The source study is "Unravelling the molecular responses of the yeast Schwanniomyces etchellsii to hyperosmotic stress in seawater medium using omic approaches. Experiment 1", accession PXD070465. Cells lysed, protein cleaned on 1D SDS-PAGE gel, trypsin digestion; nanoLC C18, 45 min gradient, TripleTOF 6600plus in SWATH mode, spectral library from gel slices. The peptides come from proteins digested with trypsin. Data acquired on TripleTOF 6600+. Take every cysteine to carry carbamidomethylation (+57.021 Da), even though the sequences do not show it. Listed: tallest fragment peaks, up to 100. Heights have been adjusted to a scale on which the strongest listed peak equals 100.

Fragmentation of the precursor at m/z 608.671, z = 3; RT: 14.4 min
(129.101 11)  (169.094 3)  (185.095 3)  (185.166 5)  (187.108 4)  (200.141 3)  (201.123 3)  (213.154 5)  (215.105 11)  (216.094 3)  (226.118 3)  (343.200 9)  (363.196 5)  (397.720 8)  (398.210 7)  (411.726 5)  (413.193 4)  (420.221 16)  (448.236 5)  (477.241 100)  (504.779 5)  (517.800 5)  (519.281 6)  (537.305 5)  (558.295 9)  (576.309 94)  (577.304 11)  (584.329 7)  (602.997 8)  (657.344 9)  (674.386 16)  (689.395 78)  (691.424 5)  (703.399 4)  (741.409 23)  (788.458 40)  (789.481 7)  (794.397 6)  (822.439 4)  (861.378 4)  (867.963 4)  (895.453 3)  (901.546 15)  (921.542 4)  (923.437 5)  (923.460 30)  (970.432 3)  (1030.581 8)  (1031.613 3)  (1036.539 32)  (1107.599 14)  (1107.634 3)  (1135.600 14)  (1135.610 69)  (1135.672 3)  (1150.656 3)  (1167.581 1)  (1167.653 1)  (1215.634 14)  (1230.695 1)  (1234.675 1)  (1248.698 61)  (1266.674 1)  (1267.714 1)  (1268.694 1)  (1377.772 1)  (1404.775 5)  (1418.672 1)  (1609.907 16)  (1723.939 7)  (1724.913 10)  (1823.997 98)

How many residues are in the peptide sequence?
It contains 17 residues.

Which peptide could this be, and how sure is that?
VDKSQVHEIVLVGGSTR
Probability: 0.99

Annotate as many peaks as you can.
187.108 is a2, 215.105 is b2, 343.200 is b3, 363.196 is y3, 420.221 is y4, 477.241 is y5, 537.305 is y15^3, 558.295 is b5, 576.309 is y6, 584.329 is y11^2, 602.997 is precursor-NH3^3, 674.386 is b12^2, 689.395 is y7, 741.409 is y14^2, 788.458 is y8, 901.546 is y9, 923.460 is b8, 1030.581 is y10, 1036.539 is b9, 1135.610 is b10, 1167.653 is y11, 1230.695 is b11-H2O, 1248.698 is b11, 1404.775 is b13, 1609.907 is y15, 1724.913 is y16, 1823.997 is precursor